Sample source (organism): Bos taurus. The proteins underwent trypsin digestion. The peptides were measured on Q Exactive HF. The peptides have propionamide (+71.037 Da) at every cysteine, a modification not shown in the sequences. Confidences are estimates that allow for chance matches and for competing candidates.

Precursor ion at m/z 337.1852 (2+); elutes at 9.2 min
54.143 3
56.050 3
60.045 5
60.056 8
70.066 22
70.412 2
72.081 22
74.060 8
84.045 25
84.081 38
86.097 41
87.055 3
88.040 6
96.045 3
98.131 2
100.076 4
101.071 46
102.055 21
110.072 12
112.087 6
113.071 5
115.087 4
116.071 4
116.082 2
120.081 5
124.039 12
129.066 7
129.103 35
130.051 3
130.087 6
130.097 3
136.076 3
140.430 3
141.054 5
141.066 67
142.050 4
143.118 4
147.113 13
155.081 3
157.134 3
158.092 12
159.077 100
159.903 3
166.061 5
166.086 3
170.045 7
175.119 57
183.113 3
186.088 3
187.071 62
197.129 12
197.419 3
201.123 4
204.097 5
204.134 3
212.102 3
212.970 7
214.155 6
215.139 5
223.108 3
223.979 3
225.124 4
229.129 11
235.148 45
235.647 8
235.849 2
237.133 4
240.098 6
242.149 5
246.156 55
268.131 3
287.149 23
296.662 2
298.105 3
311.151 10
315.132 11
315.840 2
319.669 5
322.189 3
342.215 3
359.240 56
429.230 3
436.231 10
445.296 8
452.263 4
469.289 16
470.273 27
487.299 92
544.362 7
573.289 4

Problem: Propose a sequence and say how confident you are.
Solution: [Acetyl]-GSAGLAR (0.85) or anything else (0.15)

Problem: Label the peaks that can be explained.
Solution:
ion	m/z
S immonium	60.045
L/I immonium	86.097
int(AG-CO)	101.071
R-NH3 immonium	112.087
int(AG)	129.066
y1-NH3	158.092
a2	159.077
y1	175.119
b2	187.071
y2-NH3	229.129
b3-H2O	240.098
int(AGL)	242.149
y2	246.156
b4	315.132
y3-NH3	342.215
y3	359.240
y5-NH3	470.273
y5	487.299

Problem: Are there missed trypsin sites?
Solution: It has none.

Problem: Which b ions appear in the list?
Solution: b2 and b4.

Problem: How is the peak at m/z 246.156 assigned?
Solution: m/z 246.156 is identified as y2, representing the last 2 residues (AR), charge 1+.

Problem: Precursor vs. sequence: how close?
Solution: Calculated m/z 337.1850 implies an error of +0.5 ppm.